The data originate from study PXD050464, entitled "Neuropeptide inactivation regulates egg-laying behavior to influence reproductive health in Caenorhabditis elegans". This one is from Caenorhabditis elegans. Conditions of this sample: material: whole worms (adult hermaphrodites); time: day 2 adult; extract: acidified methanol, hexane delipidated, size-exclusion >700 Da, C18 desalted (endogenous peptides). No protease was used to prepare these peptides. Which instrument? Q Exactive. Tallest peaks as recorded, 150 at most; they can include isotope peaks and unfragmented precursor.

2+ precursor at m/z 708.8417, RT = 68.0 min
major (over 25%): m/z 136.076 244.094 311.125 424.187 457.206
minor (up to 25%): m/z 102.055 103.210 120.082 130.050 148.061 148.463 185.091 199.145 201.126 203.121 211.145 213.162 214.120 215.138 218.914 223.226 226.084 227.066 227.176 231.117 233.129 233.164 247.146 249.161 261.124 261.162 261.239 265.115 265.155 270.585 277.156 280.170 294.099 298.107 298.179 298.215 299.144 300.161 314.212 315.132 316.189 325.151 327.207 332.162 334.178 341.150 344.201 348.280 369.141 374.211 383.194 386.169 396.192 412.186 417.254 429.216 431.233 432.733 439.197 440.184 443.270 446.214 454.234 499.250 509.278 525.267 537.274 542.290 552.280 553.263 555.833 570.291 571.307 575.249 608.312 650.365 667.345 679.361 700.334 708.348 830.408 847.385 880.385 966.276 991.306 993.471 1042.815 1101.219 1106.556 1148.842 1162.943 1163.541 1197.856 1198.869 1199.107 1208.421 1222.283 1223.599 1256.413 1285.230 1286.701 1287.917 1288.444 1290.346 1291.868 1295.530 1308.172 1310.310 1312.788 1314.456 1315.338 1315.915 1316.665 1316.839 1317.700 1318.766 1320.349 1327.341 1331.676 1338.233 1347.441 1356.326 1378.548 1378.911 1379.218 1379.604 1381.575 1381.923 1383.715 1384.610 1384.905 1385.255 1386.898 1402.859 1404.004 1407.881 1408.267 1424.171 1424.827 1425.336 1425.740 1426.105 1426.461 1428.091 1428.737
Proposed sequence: DQAAALPYYLYE
Confidence: 99%
Modifications: none | Theoretical neutral mass: 1415.6609 Da | Precursor error: +5.6 ppm | Cleavages seen: 10 of 11 | Protein match: Neuropeptide-Like Protein (nlp-9, H2KZL2) | Taxon: Caenorhabditis elegans | Measured neutral mass: 1415.669 Da | Residues whose order the peaks leave open: D1-Q2
What each peak is: immonium E 102.055; y1-H2O 130.050; immonium Y 136.076; y1 148.061; AAA internal 214.120; b2-H2O 226.084; b2-NH3 227.066; b2 244.094; b3-NH3 298.107; y2 311.125; b3 315.132; b4-NH3 369.141; LPY internal 374.211; b4 386.169; PYY internal 424.187; b5-H2O 439.197; b5-NH3 440.184; b5 457.206; LPYY internal 537.274; b6-H2O 552.280; b6-NH3 553.263; b6 570.291; b7 667.345; precursor-NH3 2+ 700.334; b8 830.408; y6 847.385; b9 993.471; b10 1106.556